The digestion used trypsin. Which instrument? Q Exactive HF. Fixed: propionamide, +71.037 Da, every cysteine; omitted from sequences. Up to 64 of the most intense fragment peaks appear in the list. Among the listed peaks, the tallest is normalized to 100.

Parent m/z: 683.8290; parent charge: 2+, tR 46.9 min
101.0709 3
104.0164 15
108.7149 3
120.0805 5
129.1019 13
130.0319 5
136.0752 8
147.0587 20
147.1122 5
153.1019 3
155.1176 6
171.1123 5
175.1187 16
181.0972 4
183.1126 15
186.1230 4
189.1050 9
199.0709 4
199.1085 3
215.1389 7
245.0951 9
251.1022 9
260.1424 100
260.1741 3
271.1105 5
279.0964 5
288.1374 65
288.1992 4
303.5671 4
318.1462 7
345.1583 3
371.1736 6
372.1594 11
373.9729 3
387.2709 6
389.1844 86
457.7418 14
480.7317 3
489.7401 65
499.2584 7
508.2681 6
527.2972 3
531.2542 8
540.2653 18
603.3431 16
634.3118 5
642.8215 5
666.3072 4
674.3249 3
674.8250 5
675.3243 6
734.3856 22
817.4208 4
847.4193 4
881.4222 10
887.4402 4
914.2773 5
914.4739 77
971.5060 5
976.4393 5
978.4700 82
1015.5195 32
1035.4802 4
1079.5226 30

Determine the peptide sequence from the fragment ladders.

The neutral mass is 1365.643 Da for the 2+ precursor at m/z 683.8290.

y ladder, starting at 19.018 for water plus a proton, read from the C-terminus:
y1 175.1187: +156.1009 = R
y2 288.1992: +113.0805 = L/I
y3 387.2709: +99.0717 = V
y5 603.3431: +216.0722 = a gap that could be D + T, or E + S
y6 734.3856: +131.0425 = M
y7 881.4222: +147.0366 = M(+15.99)
y8 978.4700: +97.0478 = P
y9 1079.5226: +101.0526 = T
Remaining mass between the last y ion and MH+: 287.13 = a gap that could be C(+71.04) + L/I, or M + R, or T + W

The b ions, taken from the N-terminus, build up from a proton (1.007):
b2 288.1374: +287.1301 = a gap that could be C(+71.04) + L/I, or M + R, or T + W
b3 389.1844: +101.0470 = T

Result: (287.1301 Da)TPM(+15.99)M(216.0722 Da)VLR, incomplete where a mass is shown. Read L as L or I.

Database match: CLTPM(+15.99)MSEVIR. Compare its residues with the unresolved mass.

The gap of 287.1301 is C(+71.04)L, calculated 287.130.
The gap of 216.0722 is SE, calculated 216.075.
Peptide mass: 1365.645 Da (calculated).

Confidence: very strong, 98%
Interpreted peaks: 175.1187 y1 +R; 288.1992 y2 +I; 387.2709 y3 +V; 603.3431 y5 +SE; 734.3856 y6 +M; 881.4222 y7 +M(+15.99); 978.4700 y8 +P; 489.7401 y8++; 1079.5226 y9 +T; 540.2653 y9++; 288.1374 b2 +CL; 389.1844 b3 +T; 817.4208 y7-CH4SO; 914.4739 y8-CH4SO; 457.7418 y8-CH4SO++; 480.7317 y8-H2O++; 1015.5195 y9-CH4SO; 508.2681 y9-CH4SO++; 531.2542 y9-H2O++; 371.1736 b3-H2O; 147.0587 a1; 260.1424 a2; 674.8250 parent-H2O++; 171.1123 int(TP-CO); 181.0972 int(TP-H2O); 199.1085 int(TP); 215.1389 int(LT); 245.0951 int(PM(+15.99)); 675.3243 parent-H2O++ isotope